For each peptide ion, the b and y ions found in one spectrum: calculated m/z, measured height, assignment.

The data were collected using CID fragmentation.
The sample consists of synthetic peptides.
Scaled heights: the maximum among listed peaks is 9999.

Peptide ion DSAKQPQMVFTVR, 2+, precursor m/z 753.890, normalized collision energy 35
m/z=274.103 | I=200 | assignment=b3,
m/z=375.235 | I=300 | assignment=y3,
m/z=376.710 | I=100 | assignment=y6²⁺,
m/z=402.198 | I=800 | assignment=b4,
m/z=522.303 | I=1200 | assignment=y4,
m/z=530.257 | I=3300 | assignment=b5,
m/z=566.776 | I=200 | assignment=b10²⁺,
m/z=617.300 | I=900 | assignment=b11²⁺,
m/z=621.372 | I=600 | assignment=y5,
m/z=627.310 | I=100 | assignment=b6,
m/z=652.861 | I=1000 | assignment=y11²⁺,
m/z=696.377 | I=2600 | assignment=y12²⁺,
m/z=880.471 | I=200 | assignment=y7,
m/z=886.409 | I=200 | assignment=b8,
m/z=977.524 | I=9999 | assignment=y8,
m/z=985.477 | I=400 | assignment=b9,
m/z=1105.582 | I=3100 | assignment=y9,
m/z=1132.546 | I=200 | assignment=b10,
m/z=1233.677 | I=500 | assignment=y10,
m/z=1332.662 | I=500 | assignment=b12

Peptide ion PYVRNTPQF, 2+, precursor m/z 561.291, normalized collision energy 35
m/z=166.086 | I=200 | assignment=y1,
m/z=261.123 | I=1200 | assignment=b2,
m/z=294.145 | I=200 | assignment=y2,
m/z=360.192 | I=300 | assignment=b3,
m/z=366.195 | I=300 | assignment=b6²⁺,
m/z=391.198 | I=4099 | assignment=y3,
m/z=414.722 | I=1000 | assignment=b7²⁺,
m/z=478.751 | I=9999 | assignment=b8²⁺,
m/z=492.245 | I=300 | assignment=y4,
m/z=512.764 | I=200 | assignment=y8²⁺,
m/z=516.293 | I=600 | assignment=b4,
m/z=630.336 | I=300 | assignment=b5,
m/z=731.383 | I=6000 | assignment=b6,
m/z=762.389 | I=900 | assignment=y6,
m/z=828.436 | I=100 | assignment=b7,
m/z=861.458 | I=2199 | assignment=y7,
m/z=956.495 | I=700 | assignment=b8,
m/z=1024.521 | I=400 | assignment=y8

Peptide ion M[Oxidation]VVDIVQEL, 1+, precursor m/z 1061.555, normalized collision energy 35
m/z=346.180 | I=500 | assignment=b3,
m/z=389.203 | I=300 | assignment=y3,
m/z=461.206 | I=1200 | assignment=b4,
m/z=488.271 | I=300 | assignment=y4,
m/z=574.291 | I=4299 | assignment=b5,
m/z=601.356 | I=200 | assignment=y5,
m/z=673.359 | I=4899 | assignment=b6,
m/z=716.383 | I=800 | assignment=y6,
m/z=801.417 | I=2900 | assignment=b7,
m/z=815.451 | I=800 | assignment=y7,
m/z=930.460 | I=9999 | assignment=b8

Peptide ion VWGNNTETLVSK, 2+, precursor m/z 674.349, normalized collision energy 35
m/z=234.145 | I=800 | assignment=y2,
m/z=286.155 | I=2300 | assignment=b2,
m/z=333.213 | I=600 | assignment=y3,
m/z=343.176 | I=200 | assignment=b3,
m/z=446.297 | I=400 | assignment=y4,
m/z=457.219 | I=200 | assignment=b4,
m/z=531.775 | I=100 | assignment=y10²⁺,
m/z=547.345 | I=900 | assignment=y5,
m/z=571.262 | I=300 | assignment=b5,
m/z=624.815 | I=5000 | assignment=y11²⁺,
m/z=777.435 | I=900 | assignment=y7,
m/z=801.353 | I=200 | assignment=b7,
m/z=891.478 | I=800 | assignment=y8,
m/z=902.400 | I=300 | assignment=b8,
m/z=1005.521 | I=900 | assignment=y9,
m/z=1015.484 | I=300 | assignment=b9,
m/z=1062.543 | I=9999 | assignment=y10,
m/z=1114.553 | I=900 | assignment=b10,
m/z=1201.585 | I=100 | assignment=b11

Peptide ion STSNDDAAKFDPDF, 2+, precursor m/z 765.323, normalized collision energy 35
m/z=281.113 | I=400 | assignment=y2,
m/z=378.166 | I=5297 | assignment=y3,
m/z=493.193 | I=1000 | assignment=y4,
m/z=505.189 | I=500 | assignment=b5,
m/z=576.744 | I=700 | assignment=b11²⁺,
m/z=620.216 | I=600 | assignment=b6,
m/z=625.270 | I=100 | assignment=b12²⁺,
m/z=627.767 | I=100 | assignment=y11²⁺,
m/z=640.261 | I=1100 | assignment=y5,
m/z=671.283 | I=1700 | assignment=y12²⁺,
m/z=682.784 | I=3401 | assignment=b13²⁺,
m/z=691.253 | I=500 | assignment=b7,
m/z=721.807 | I=300 | assignment=y13²⁺,
m/z=839.393 | I=1899 | assignment=y7,
m/z=890.385 | I=1200 | assignment=b9,
m/z=910.430 | I=900 | assignment=y8,
m/z=1025.457 | I=1000 | assignment=y9,
m/z=1037.453 | I=1400 | assignment=b10,
m/z=1140.484 | I=500 | assignment=y10,
m/z=1152.480 | I=9999 | assignment=b11,
m/z=1254.527 | I=200 | assignment=y11,
m/z=1341.559 | I=300 | assignment=y12,
m/z=1364.560 | I=100 | assignment=b13

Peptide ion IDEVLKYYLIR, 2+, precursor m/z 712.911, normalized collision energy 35
m/z=229.118 | I=900 | assignment=b2,
m/z=288.203 | I=300 | assignment=y2,
m/z=358.161 | I=1400 | assignment=b3,
m/z=401.287 | I=600 | assignment=y3,
m/z=428.258 | I=300 | assignment=y6²⁺,
m/z=457.229 | I=2099 | assignment=b4,
m/z=484.800 | I=600 | assignment=y7²⁺,
m/z=534.334 | I=1200 | assignment=y8²⁺,
m/z=564.350 | I=2600 | assignment=y4,
m/z=570.313 | I=700 | assignment=b5,
m/z=598.856 | I=9999 | assignment=y9²⁺,
m/z=656.369 | I=2800 | assignment=y10²⁺,
m/z=698.408 | I=300 | assignment=b6,
m/z=727.414 | I=7299 | assignment=y5,
m/z=855.509 | I=6098 | assignment=y6,
m/z=861.472 | I=700 | assignment=b7,
m/z=968.593 | I=5200 | assignment=y7,
m/z=1024.535 | I=300 | assignment=b8,
m/z=1067.661 | I=900 | assignment=y8,
m/z=1137.619 | I=500 | assignment=b9,
m/z=1196.704 | I=400 | assignment=y9,
m/z=1250.703 | I=600 | assignment=b10

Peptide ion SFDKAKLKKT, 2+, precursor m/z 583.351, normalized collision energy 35
m/z=235.108 | I=200 | assignment=b2,
m/z=248.160 | I=500 | assignment=y2,
m/z=350.135 | I=200 | assignment=b3,
m/z=376.255 | I=300 | assignment=y3,
m/z=408.787 | I=400 | assignment=y7²⁺,
m/z=459.774 | I=500 | assignment=b8²⁺,
m/z=466.300 | I=600 | assignment=y8²⁺,
m/z=478.230 | I=200 | assignment=b4,
m/z=489.340 | I=300 | assignment=y4,
m/z=523.821 | I=9999 | assignment=b9²⁺,
m/z=539.835 | I=400 | assignment=y9²⁺,
m/z=549.267 | I=300 | assignment=b5,
m/z=617.434 | I=200 | assignment=y5,
m/z=677.362 | I=200 | assignment=b6,
m/z=688.472 | I=400 | assignment=y6,
m/z=790.446 | I=900 | assignment=b7,
m/z=816.567 | I=400 | assignment=y7,
m/z=918.541 | I=1400 | assignment=b8,
m/z=931.594 | I=300 | assignment=y8

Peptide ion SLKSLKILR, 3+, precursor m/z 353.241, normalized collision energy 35
m/z=175.119 | I=500 | assignment=y1,
m/z=201.123 | I=1500 | assignment=b2,
m/z=265.171 | I=400 | assignment=b5²⁺,
m/z=288.203 | I=2400 | assignment=y2,
m/z=321.737 | I=200 | assignment=y5²⁺,
m/z=329.218 | I=500 | assignment=b3,
m/z=365.253 | I=1000 | assignment=y6²⁺,
m/z=385.760 | I=400 | assignment=b7²⁺,
m/z=401.287 | I=3798 | assignment=y3,
m/z=416.250 | I=200 | assignment=b4,
m/z=429.300 | I=9999 | assignment=y7²⁺,
m/z=442.302 | I=200 | assignment=b8²⁺,
m/z=485.842 | I=900 | assignment=y8²⁺,
m/z=529.334 | I=1000 | assignment=b5,
m/z=642.466 | I=200 | assignment=y5,
m/z=657.429 | I=500 | assignment=b6,
m/z=729.498 | I=500 | assignment=y6